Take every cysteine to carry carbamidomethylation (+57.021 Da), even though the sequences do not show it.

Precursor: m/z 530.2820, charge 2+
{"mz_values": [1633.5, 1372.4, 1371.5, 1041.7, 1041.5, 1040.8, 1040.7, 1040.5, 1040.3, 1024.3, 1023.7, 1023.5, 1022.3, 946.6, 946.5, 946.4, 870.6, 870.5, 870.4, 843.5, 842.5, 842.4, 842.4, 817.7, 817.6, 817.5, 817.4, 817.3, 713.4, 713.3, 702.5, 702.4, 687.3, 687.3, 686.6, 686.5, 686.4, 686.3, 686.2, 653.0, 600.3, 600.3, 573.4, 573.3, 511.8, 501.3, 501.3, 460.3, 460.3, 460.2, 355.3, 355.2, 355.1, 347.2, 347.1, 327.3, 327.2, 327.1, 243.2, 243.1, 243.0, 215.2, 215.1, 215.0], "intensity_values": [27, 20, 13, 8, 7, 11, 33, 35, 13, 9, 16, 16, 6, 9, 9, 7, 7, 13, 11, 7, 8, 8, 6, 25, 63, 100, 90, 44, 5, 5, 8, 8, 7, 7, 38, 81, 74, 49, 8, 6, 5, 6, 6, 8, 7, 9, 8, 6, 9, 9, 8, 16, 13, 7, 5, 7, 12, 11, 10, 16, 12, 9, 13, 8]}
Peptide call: LEDEILEAK, 0.90
Modifications: none
Formula: C46H78N10O18
Mass error: -0.1 ppm
Matched intensity: 17%
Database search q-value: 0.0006
Residues the ladder does not order: A8-K9
Peak annotations:
215.1 a2+
243.1 b2+
347.2 y3+
460.2 y4+
573.3 y5+
600.3 b5+
702.4 y6+
713.3 b6+
817.5 y7+
842.5 b7+
946.5 y8+

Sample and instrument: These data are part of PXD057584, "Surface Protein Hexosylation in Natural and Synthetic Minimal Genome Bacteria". The study covers Mycoplasmoides genitalium G37 and Mycoplasma mycoides subsp. capri str. GM12. The sample: strain: JCVI-Syn3A; material: membrane-enriched cell fraction; genotype: synthetic minimal genome; medium: SP4 medium with 3 mg/mL maltose; time: stationary phase; extract: trypsin/Lys-C digest, C18 cleanup. Proteins were subjected to digestion with trypsin. Measurements were performed with LTQ Orbitrap Velos Pro as the instrument. Fragments were measured at unit resolution, so match them within 0.5 m/z.